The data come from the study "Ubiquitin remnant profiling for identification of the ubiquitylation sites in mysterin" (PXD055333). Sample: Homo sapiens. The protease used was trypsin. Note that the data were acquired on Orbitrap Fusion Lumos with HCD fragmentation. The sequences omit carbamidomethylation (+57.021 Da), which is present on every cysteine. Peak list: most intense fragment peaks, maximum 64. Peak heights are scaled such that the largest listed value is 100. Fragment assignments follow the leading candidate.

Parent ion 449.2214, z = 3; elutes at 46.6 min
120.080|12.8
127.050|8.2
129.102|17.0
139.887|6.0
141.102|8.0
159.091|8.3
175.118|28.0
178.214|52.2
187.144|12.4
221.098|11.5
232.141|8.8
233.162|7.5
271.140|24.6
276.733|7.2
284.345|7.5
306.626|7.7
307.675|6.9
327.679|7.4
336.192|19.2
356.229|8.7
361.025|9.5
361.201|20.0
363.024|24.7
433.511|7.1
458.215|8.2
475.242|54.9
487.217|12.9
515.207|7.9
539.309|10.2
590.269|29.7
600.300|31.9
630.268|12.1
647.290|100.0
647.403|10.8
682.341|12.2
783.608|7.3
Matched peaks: 175.118 is y1 | 361.201 is y2 | 475.242 is y3 | 590.269 is y4 | 647.290 is y5 | 356.229 is b2 | 600.300 is b4 | 458.215 is y3-NH3 | 630.268 is y5-NH3 | 682.341 is b5-NH3 | 487.217 is int K[+114.0429]ED | 159.091 is Imm-W
Peptide: IK[+114.0429]EDVGDNWR [99%]
Mods: a diglycine remnant of ubiquitin on K2 | Precursor error: +0.1 ppm | Explained intensity: 52% | Backbone bonds with an ion: 7 of 9 | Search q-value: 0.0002 | Taxon: Homo sapiens | Order not fixed by the main ion series: I1-K2, E3-D4